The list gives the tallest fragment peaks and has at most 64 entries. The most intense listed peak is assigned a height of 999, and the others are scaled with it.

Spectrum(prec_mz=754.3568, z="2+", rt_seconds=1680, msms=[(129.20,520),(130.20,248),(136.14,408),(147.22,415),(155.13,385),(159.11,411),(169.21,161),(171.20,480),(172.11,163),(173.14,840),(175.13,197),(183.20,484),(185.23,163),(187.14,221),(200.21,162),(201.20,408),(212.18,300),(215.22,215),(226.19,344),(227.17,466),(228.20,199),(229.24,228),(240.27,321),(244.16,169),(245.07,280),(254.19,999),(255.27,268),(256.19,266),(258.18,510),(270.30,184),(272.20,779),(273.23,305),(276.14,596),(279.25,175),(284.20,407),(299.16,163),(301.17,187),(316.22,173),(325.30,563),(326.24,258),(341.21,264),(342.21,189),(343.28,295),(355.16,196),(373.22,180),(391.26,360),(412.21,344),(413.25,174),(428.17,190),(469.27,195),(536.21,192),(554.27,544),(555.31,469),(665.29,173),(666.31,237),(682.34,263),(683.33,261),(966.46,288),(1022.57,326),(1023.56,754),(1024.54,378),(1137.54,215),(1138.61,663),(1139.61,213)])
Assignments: 147.22 y1 | 276.14 y2 | 391.26 y3 | 554.27 y4 | 682.34 y5 | 1022.57 y8 | 1137.54 y9 | 171.20 b2 | 272.20 b3 | 129.20 y1-H2O | 373.22 y3-H2O | 536.21 y4-H2O | 665.29 y5-NH3 | 254.19 b3-H2O | 244.16 a3 | 343.28 a4 | 136.14 Y immonium | 159.11 W immonium
Sequence: LGTVDGPWQYDEK
Posterior probability: 0.99
Next best: none in contention
Mods: none
Monoisotopic mass: 1506.6991 Da
Explained intensity: 34%
Protein: Polypeptide N-acetylgalactosaminyltransferase (411799, A0A7M7R7N1)

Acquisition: Species: Apis mellifera. Hemolymph hemocytes pelleted, washed with EDTA-DPBS or EDTA-ABC, cell-surface shaving with trypsin 1 h at 37°C, supernatant further digested 16 h, Omix tip cleanup; nano LC (uPAC column) on Orbitrap Exploris 240, 60 min DDA shotgun. Experimental condition: material: hemocytes; extract: cell-surface tryptic shaving peptides. enzyme=trypsin. The peptide ions were fragmented by HCD; the mass spectrometer was Orbitrap Exploris 240. Fragment masses are of low resolution, good to about 0.5 m/z.